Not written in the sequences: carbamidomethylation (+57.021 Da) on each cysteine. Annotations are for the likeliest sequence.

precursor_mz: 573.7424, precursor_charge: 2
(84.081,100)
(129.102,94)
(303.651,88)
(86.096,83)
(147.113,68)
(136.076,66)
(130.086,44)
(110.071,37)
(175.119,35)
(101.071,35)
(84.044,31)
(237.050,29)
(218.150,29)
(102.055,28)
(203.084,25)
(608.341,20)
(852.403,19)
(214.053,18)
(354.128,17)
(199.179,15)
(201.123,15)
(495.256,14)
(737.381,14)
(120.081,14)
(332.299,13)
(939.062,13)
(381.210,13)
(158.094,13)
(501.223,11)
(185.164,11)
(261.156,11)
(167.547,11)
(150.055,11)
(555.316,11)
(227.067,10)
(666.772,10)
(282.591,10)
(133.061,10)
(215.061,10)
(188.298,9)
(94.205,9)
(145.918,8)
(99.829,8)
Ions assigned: {"84.04": "imm. E-18", "84.08": "imm. K-17", "86.10": "imm. L/I", "102.06": "imm. E", "129.10": "y1-18", "130.09": "y1-17", "136.08": "imm. Y", "147.11": "y1", "201.12": "y2-17", "218.15": "y2", "381.21": "y3", "495.26": "y4", "608.34": "y5", "737.38": "y6", "852.40": "y7"}
Candidate sequences:
1) M(ox)M(ox)DEINYAK: 99%
Calculated mass: 1145.4733 Da; Precursor error: -2.7 ppm; Matched intensity: 56%; Backbone bonds with an ion: 7 of 8; Organism: Homo sapiens; Residues whose order the peaks leave open: none

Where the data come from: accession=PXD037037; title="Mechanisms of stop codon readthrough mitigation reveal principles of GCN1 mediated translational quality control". Organisms in this study: Caenorhabditis elegans and Homo sapiens. Digested with trypsin. Acquired on Q Exactive HF with HCD.